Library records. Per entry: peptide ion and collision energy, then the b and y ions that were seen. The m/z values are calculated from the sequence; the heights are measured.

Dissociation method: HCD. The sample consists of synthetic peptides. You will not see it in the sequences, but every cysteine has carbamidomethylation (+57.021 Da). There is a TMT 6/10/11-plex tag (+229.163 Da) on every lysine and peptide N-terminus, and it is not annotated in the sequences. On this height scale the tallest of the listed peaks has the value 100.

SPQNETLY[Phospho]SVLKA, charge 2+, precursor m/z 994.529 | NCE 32
317.202 100 b1
447.313 43 y2
542.314 17 b3
560.397 32 y3
656.357 17 b4
659.465 8 y4
746.497 19 y5
785.399 18 b5
836.431 34 y12^2
886.447 12 b6
950.005 77 b12^2
989.527 13 y6
999.531 12 b7
1102.611 8 y7
1203.659 23 y8
1242.561 6 b8
1446.744 9 y10
1541.745 9 b11
1671.856 28 y12

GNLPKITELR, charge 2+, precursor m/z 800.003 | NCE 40
175.119 81 y1
287.192 29 b1
288.203 100 y2
401.235 99 b2
417.246 7 y3
484.818 21 b5^2
514.319 57 b3
518.293 11 y4
541.360 8 b6^2
543.348 12 y7^2
591.884 11 b7^2
599.890 6 y8^2
611.371 5 b4
631.377 7 y5
656.405 17 b8^2
656.911 10 y9^2
712.948 9 b9^2
968.629 8 b5
1081.713 4 b6
1085.688 28 y7
1182.761 3 b7
1198.772 7 y8
1311.804 4 b8
1312.815 4 y9

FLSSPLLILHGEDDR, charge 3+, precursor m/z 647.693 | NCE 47
175.119 65 y1
290.146 60 y2
364.652 19 y6^2
377.239 44 b1
405.173 12 y3
490.323 38 b2
534.215 4 y4
577.355 39 b3
591.237 44 y5
664.387 100 b4
728.296 25 y6
761.440 4 b5
841.380 15 y7
874.524 56 b6
954.464 8 y8
987.608 14 b7
1067.548 3 y9

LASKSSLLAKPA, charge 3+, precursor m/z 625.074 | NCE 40
187.108 57 y2
343.254 55 b1
414.291 29 b2
429.794 18 b4^2
473.310 22 b5^2
501.323 13 b3
508.321 3 y8^2
516.826 72 b6^2
544.366 34 y3
573.368 76 b7^2
615.403 50 y4
629.910 83 b8^2
665.429 73 b9^2
686.950 5 y9^2
728.487 27 y5
730.466 18 y10^2
765.985 100 y11^2
841.571 10 y6
844.058 5 b10^2
928.603 8 y7
945.613 5 b5
1015.635 10 y8
1032.645 6 b6
1145.729 12 b7
1258.813 12 b8
1329.851 9 b9

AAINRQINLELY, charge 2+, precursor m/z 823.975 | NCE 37
182.081 8 y1
295.165 6 y2
301.207 13 b1
372.244 14 b2
442.269 4 b6^2
485.328 17 b3
498.811 5 b7^2
555.833 42 b8^2
599.371 10 b4
612.375 23 b9^2
676.896 100 b10^2
733.438 18 b11^2
755.473 6 b5
883.531 2 b6
996.615 3 b7
1048.579 4 y8
1110.658 9 b8
1162.621 6 y9
1223.742 3 b9
1275.706 6 y10
1346.743 14 y11
1352.785 11 b10

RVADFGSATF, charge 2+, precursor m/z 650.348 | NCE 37
166.086 58 y1
267.134 51 y2
386.271 13 b1
409.740 8 b5^2
438.250 29 b6^2
481.766 100 b7^2
485.340 3 b2
517.285 56 b8^2
556.377 8 b3
567.809 19 b9^2
671.404 65 b4
818.472 8 b5
875.494 18 b6
962.526 30 b7
1033.563 16 b8
1134.610 3 b9

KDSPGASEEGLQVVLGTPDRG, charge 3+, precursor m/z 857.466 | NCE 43
232.140 57 y2
347.167 4 y3
351.731 100 b2^2
395.247 24 b3^2
444.220 26 y4
472.284 28 b5^2
507.803 31 b6^2
551.319 33 b7^2
587.428 22 b1
602.289 20 y6
615.840 33 b8^2
680.361 36 b9^2
702.455 37 b2
708.872 72 b10^2
715.373 32 y7
765.414 10 b11^2
789.487 19 b3
814.442 38 y8
829.443 19 b12^2
913.510 22 y9
943.561 5 b5
1014.598 7 b6
1041.569 10 y10
1211.674 9 y12
1230.673 6 b8
1340.717 8 y13
1416.737 9 b10